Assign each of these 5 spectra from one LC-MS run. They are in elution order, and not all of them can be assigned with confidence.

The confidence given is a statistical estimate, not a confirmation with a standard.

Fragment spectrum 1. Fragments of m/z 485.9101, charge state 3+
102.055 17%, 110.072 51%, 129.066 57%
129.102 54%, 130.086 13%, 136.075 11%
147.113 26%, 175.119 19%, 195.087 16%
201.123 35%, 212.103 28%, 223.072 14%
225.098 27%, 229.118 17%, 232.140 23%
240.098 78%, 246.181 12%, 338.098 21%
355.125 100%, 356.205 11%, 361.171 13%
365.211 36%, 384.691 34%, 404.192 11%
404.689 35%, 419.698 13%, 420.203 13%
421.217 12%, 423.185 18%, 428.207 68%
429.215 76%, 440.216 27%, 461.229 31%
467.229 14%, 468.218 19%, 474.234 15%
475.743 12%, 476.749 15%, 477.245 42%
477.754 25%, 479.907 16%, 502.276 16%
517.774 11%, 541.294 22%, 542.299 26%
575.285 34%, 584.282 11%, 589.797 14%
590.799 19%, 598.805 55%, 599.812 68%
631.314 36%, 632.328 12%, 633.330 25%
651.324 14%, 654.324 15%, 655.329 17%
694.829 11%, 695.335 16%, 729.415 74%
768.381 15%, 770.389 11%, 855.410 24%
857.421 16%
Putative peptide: unidentified

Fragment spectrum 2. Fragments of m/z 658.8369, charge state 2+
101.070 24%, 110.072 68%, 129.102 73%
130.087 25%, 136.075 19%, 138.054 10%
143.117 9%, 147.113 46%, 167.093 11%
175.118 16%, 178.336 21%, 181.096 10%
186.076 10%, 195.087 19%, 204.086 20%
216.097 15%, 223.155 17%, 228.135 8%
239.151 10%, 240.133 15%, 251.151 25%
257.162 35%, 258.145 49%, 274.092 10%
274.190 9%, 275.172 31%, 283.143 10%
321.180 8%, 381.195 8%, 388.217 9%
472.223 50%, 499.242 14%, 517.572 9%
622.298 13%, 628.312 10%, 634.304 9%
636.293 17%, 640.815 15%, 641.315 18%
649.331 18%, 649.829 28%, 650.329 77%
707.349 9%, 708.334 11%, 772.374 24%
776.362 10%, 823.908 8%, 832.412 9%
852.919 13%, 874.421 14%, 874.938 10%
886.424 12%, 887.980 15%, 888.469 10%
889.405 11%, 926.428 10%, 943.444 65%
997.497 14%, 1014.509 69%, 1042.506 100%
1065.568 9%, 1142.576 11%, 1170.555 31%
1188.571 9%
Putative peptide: RLH(+15.99)YGENGVQK - possible
Ion assignments: {"147.113": "y1", "275.172": "y2", "772.374": "b6", "886.424": "b7", "943.444": "b8", "472.223": "b8^2", "1042.506": "b9", "1170.555": "b10", "129.102": "y1-H2O", "130.087": "y1-NH3", "257.162": "y2-H2O", "258.145": "y2-NH3", "1014.509": "a9", "1142.576": "a10", "649.829": "precursor-H2O^2", "650.329": "precursor-NH3^2", "228.135": "internal VQ", "101.070": "imm(Q)", "110.072": "imm(H)", "136.075": "imm(Y)"}

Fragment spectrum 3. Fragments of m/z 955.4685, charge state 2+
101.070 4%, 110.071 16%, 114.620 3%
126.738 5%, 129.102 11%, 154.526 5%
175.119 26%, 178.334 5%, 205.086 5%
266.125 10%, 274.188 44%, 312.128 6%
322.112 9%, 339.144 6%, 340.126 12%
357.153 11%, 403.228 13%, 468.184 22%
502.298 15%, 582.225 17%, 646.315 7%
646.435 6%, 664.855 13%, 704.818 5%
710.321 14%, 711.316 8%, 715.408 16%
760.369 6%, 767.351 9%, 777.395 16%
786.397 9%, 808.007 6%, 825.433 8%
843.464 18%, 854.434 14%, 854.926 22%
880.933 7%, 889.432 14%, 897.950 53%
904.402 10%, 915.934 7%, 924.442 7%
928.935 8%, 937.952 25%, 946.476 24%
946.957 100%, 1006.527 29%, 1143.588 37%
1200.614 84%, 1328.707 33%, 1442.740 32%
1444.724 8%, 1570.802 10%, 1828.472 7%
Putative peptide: N(+0.98)SHQNKGHYQNVVEVR - confident
Modifications: deamidation on N1
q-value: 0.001
Protein match: Semenogelin-1 (SEMG1, P04279)
Ion assignments: {"175.119": "y1", "274.188": "y2", "403.228": "y3", "502.298": "y4", "715.408": "y6", "843.464": "y7", "1006.527": "y8", "1143.588": "y9", "1200.614": "y10", "1328.707": "y11", "664.855": "y11^2", "1442.740": "y12", "1570.802": "y13", "854.434": "y14^2", "897.950": "y15^2", "340.126": "b3", "468.184": "b4", "582.225": "b5", "710.321": "b6", "767.351": "b7", "904.402": "b8", "704.818": "b12^2", "777.395": "y13-NH3^2", "889.432": "y15-NH3^2", "322.112": "b3-H2O", "312.128": "a3", "946.957": "precursor-NH3^2", "266.125": "internal HQ", "101.070": "imm(Q)", "110.071": "imm(H)"}

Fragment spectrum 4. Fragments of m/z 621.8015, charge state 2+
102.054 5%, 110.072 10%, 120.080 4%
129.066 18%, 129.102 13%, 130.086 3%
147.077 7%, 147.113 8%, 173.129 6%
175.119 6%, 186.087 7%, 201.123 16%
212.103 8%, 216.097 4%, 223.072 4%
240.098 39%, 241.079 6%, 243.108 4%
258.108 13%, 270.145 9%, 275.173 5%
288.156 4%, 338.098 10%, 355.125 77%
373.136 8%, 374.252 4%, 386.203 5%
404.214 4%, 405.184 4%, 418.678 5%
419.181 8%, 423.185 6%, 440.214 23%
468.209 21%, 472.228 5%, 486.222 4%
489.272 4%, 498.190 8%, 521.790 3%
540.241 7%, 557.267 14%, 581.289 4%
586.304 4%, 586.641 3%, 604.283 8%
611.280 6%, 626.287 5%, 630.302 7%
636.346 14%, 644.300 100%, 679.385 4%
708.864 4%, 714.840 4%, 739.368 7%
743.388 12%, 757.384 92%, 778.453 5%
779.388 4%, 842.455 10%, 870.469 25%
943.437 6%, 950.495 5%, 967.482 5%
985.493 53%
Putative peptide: EQDLLSH(+15.99)EQK - probable
Modifications: oxidation on H7
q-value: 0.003
Protein match: Semenogelin-1 (SEMG1, P04279)
Ion assignments: {"147.113": "y1", "275.173": "y2", "404.214": "y3", "557.267": "y4", "644.300": "y5", "757.384": "y6", "870.469": "y7", "985.493": "y8", "258.108": "b2", "373.136": "b3", "486.222": "b4", "129.102": "y1-H2O", "130.086": "y1-NH3", "386.203": "y3-H2O", "540.241": "y4-NH3", "626.287": "y5-H2O", "739.368": "y6-H2O", "967.482": "y8-H2O", "240.098": "b2-H2O", "241.079": "b2-NH3", "355.125": "b3-H2O", "468.209": "b4-H2O", "581.289": "b5-H2O", "102.054": "a1", "173.129": "internal LS-CO", "201.123": "internal LS", "110.072": "imm(H)"}

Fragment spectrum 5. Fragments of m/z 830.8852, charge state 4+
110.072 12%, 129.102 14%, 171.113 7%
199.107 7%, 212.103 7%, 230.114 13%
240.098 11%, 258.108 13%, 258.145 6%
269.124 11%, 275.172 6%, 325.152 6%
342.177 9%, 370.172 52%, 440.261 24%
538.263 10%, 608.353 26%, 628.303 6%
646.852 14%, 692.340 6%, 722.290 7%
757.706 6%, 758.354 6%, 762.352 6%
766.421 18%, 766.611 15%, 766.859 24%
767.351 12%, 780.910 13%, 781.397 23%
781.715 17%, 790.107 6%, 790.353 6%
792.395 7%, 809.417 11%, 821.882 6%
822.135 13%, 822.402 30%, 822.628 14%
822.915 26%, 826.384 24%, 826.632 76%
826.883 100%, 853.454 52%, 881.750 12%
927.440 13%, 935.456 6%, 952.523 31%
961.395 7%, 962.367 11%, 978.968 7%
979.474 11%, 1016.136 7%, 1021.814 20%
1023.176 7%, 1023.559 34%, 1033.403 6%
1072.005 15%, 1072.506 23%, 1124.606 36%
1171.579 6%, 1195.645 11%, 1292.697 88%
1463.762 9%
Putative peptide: QEPWHGEN(+0.98)AKGESGQSTNREQDLLSHEQK - probable
Modifications: deamidation on N8
Protein match: Semenogelin-1 (SEMG1, P04279)
Ion assignments: {"275.172": "y2", "628.303": "y5", "935.456": "y16^2", "978.968": "y17^2", "1072.005": "y19^2", "757.706": "y20^3", "1171.579": "y21^2", "781.397": "y21^3", "881.750": "y24^3", "927.440": "y25^3", "1021.814": "y27^3", "766.611": "y27^4", "258.108": "b2", "1016.136": "b27^3", "129.102": "y1-H2O", "258.145": "y2-NH3", "240.098": "b2-H2O", "961.395": "b8-H2O", "962.367": "b8-NH3", "1033.403": "b9-NH3", "230.114": "a2", "826.384": "precursor-H2O^4", "826.632": "precursor-NH3^4", "722.290": "internal PWHGEN(+0.98)", "110.072": "imm(H)", "766.859": "y27^4 isotope", "826.883": "precursor-NH3^4 isotope", "979.474": "y17^2 isotope", "1072.506": "y19^2 isotope"}

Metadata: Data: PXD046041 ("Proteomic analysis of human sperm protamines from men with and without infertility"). Source organism: Homo sapiens. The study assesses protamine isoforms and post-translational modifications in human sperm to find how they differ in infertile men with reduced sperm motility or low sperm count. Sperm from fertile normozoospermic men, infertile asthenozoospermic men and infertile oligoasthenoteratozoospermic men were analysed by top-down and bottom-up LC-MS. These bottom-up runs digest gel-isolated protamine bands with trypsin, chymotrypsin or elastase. Recorded for this sample: material: sperm; extract: acid-extracted protamines, gel bands of protamine 1 and 2. enzyme=trypsin. Measurements were performed with Orbitrap Fusion Lumos as the instrument.